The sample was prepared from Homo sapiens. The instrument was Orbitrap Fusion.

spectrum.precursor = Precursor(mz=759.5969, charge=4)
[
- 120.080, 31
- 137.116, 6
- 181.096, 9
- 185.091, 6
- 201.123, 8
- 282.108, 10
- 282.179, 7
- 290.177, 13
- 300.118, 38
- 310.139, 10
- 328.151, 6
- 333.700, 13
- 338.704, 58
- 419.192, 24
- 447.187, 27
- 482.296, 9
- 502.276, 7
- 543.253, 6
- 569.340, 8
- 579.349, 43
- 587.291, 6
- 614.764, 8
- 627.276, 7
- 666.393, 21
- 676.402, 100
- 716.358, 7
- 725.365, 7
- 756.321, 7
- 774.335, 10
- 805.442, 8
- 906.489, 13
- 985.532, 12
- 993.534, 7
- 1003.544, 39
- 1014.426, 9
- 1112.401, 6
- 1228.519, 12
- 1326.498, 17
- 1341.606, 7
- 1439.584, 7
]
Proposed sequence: no confident match
Precursor neutral mass: 3034.358 Da